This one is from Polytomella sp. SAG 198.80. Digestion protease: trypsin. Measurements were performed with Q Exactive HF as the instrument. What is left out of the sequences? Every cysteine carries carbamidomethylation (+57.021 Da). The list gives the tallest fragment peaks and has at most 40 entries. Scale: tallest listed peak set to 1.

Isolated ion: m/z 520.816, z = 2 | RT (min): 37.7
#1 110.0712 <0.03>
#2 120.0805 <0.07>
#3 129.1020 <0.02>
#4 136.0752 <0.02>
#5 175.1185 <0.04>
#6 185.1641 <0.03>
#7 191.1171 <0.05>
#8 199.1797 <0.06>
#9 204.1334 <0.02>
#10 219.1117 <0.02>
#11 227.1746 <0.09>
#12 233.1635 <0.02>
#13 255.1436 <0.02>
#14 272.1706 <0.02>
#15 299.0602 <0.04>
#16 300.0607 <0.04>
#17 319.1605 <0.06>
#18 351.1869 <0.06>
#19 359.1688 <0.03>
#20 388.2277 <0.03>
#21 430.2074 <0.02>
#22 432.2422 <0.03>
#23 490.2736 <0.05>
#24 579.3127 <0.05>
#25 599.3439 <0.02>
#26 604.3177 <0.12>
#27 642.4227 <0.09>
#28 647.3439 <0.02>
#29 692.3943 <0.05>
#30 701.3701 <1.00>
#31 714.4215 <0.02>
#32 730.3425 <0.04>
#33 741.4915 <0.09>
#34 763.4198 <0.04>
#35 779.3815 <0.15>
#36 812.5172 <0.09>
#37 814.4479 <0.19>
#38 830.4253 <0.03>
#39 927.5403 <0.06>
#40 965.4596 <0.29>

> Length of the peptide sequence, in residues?
9 residues in total.

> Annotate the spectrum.
175.1185 (y1 +R), 272.1706 (y2 +P), 490.2736 (y4 +FA), 604.3177 (y5 +N), 701.3701 (y6 +P), 351.1869 (y6^2), 814.4479 (y7 +I), 927.5403 (y8 +L), 227.1746 (b2 +IL), 255.1436 (y2-NH3), 199.1797 (a2), 191.1171 (int FA-CO), 219.1117 (int FA), 359.1688 (int PNF), 430.2074 (int PNFA), 120.0805 (imm(F))

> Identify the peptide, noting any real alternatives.
ILIPNFAPR
Confidence: 0.99

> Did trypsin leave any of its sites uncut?
No missed sites.

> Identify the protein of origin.
dolichyl-phosphate beta-glucosyltransferase (PPAR00522_LOCUS11621, A0A7S0YGR4, Polytomella parva), residues 178 to 186 (other genes whose proteins hold it: 1).

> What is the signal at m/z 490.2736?
For m/z 490.2736, the assignment is y4: the last 4 residues (FAPR), charge 1+.

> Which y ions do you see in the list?
y1, y2, y4, y5, y6, y7 and y8.